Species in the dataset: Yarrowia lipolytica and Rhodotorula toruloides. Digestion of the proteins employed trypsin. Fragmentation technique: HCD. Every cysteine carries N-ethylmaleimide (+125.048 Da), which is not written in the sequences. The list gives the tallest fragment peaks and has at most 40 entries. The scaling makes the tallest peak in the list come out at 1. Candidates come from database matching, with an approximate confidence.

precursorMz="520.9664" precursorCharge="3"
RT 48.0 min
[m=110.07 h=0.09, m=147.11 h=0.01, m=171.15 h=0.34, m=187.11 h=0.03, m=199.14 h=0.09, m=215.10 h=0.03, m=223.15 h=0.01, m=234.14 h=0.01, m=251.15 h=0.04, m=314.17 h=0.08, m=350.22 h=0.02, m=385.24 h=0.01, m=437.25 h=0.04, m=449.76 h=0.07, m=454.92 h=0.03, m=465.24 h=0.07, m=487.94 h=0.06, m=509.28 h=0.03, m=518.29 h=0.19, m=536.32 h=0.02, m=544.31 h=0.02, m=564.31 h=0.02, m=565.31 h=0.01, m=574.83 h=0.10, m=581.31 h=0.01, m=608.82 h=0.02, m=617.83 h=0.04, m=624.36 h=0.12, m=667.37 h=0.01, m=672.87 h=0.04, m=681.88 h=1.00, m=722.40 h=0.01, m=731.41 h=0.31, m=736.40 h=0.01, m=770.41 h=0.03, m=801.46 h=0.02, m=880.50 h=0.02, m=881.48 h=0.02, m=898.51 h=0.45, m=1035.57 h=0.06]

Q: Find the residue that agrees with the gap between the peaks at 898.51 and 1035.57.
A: Here the gap is 137.06, a match for histidine (H) with its residue mass of 137.06.

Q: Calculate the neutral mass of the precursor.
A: It comes to 1559.877 Da, via (m/z − 1.00728) × 3.

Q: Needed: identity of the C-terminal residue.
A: The residue is lysine (K).

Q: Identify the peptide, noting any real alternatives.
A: VVDVLHPTRPNVSK (99%)

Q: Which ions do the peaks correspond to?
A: 147.11 is y1, 234.14 is y2, 544.31 is y5, 801.46 is y7, 898.51 is y8, 449.76 is y8^2+, 1035.57 is y9, 518.29 is y9^2+, 574.83 is y10^2+, 624.36 is y11^2+, 681.88 is y12^2+, 454.92 is y12^3+, 731.41 is y13^2+, 487.94 is y13^3+, 199.14 is b2, 314.17 is b3, 880.50 is y8-H2O, 881.48 is y8-NH3, 509.28 is y9-H2O^2+, 672.87 is y12-H2O^2+, 722.40 is y13-H2O^2+, 171.15 is a2, 187.11 is internal VS, 215.10 is internal VD, 223.15 is internal LH-CO, 251.15 is internal LH, 350.22 is internal VLH, 465.24 is internal DVLH, 110.07 is imm(H)